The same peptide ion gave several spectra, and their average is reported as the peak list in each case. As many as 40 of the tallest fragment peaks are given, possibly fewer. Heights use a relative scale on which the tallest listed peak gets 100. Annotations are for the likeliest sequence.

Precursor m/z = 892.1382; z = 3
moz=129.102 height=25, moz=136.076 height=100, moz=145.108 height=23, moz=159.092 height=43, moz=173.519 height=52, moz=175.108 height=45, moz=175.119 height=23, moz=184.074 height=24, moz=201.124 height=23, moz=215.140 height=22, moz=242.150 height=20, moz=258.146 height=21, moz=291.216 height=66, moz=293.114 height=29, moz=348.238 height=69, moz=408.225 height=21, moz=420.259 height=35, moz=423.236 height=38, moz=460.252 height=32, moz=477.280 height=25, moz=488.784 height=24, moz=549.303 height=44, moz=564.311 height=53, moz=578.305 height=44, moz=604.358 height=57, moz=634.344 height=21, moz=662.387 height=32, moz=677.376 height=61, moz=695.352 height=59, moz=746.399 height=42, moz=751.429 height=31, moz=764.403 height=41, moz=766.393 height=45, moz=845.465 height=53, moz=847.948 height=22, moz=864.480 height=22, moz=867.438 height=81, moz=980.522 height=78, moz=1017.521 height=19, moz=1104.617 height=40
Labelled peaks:
Y immonium 136.08
whole tag 145.11
internal-IT 215.14
internal-IQ 242.15
y1 291.22
internal-YE 293.11
y2 348.24
y3-NH3 460.25
y3 477.28
y4 564.31
b4 578.31
b5 677.38
y5 695.35
b6-H2O 746.40
b6 764.40
y6 766.39
b7-H2O 845.47
y7 867.44
y8 980.52
b9 1104.62
Interpretation: [iTRAQ4plex]-YGNVVSVIQYEANIITAMSEGK[iTRAQ4plex]
Reliability: 0.99
Modified residues: an iTRAQ 4-plex tag on the N-terminus and an iTRAQ 4-plex tag on K22; Molecular formula: C113[13C]6H192N28[15N]2O37S; Monoisotopic mass: 2673.3927 Da; Backbone bonds with an ion: 12 of 21; Stretches of unproven order: Y1-V4, V7-Q9, Y10-I14

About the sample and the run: Species: Plasmodium falciparum. Fragmentation: HCD.